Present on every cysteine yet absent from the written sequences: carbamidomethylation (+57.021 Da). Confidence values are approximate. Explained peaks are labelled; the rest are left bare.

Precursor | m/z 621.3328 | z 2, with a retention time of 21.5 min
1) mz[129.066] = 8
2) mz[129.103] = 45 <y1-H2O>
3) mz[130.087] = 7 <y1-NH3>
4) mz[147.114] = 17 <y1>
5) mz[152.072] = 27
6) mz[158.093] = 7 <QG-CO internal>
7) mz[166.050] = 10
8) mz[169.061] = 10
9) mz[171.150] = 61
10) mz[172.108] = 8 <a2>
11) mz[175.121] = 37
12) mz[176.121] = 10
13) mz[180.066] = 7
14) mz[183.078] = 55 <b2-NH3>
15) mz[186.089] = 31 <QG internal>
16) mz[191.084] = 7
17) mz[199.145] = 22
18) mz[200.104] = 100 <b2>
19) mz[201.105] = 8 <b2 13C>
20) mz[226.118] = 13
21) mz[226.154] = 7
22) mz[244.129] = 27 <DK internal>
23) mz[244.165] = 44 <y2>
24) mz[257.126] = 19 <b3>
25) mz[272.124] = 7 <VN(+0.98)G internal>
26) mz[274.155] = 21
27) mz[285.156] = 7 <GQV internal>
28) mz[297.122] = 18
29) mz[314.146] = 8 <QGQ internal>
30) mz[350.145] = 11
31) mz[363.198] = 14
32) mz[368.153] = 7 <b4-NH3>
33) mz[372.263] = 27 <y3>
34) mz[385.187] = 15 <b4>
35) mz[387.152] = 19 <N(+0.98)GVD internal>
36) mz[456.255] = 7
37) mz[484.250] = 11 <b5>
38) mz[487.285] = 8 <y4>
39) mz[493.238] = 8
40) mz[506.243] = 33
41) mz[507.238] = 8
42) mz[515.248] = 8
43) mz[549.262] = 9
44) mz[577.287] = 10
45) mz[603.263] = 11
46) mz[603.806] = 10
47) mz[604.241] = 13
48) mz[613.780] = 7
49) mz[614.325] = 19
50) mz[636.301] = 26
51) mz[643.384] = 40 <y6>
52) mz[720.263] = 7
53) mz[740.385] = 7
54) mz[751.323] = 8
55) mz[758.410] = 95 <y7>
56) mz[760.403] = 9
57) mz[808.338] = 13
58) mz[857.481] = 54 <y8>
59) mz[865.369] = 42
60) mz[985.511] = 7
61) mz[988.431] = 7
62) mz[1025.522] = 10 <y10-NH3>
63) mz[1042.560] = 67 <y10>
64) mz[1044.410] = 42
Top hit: AQGQVN(+0.98)GVDKPK
Conf.: secure
PTMs: deamidation on N6
Formula: C52H88N16O19
Mass error: +8.0 ppm
Cleavages seen: 9 of 11
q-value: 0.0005
From protein: FK506-binding protein (FKBP45, Q4JI71)
Protein positions: 250-261
Species: Bombyx mori
Observed mass: 1240.651 Da
Residues the ladder does not order: A1-Q2, G7-V8

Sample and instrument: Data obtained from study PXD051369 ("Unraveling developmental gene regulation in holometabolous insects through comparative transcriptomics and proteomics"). The sample is from Bombyx mori. Conditions of this sample: material: whole animal; time: egg, freshly laid (white); stage: egg. The digesting enzyme was trypsin. MS/MS on Orbitrap Exploris 480, fragmentation by HCD.